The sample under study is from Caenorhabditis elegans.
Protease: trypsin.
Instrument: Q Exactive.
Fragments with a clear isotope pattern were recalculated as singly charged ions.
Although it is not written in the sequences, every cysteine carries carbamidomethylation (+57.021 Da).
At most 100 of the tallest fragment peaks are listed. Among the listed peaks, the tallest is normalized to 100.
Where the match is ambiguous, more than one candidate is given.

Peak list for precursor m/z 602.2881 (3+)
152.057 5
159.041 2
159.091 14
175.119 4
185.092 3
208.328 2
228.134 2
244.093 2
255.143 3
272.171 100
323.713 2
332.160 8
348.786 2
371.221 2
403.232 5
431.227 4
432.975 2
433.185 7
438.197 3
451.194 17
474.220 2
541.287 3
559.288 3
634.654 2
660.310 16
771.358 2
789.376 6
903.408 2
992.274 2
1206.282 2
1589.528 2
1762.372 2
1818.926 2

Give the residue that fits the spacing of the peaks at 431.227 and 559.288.
The peaks are 128.061 apart, matching glutamine (Q) with residue mass 128.059.

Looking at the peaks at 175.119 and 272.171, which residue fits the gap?
The difference is 97.052, which corresponds to proline (P), residue mass 97.053.

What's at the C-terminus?
Arginine, symbol R.

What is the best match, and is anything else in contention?
PSFVQTELNEWSDPR (prob. 99%)

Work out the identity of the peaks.
immonium W at 159.091, y1+ at 175.119, b2+ at 185.092, internal VQ at 228.134, internal NE at 244.093, y2-NH3+ at 255.143, y2+ at 272.171, b3+ at 332.160, a4+ at 403.232, b4+ at 431.227, b5+ at 559.288, y5+ at 660.310, b7+ at 789.376

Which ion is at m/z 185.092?
The annotation at m/z 185.092 is b2+, which stands for the first 2 residues (PS), charge 1+.

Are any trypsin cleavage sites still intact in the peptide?
No, none.

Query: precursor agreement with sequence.
m/z (calc) = 602.2882; error = -0.2 ppm.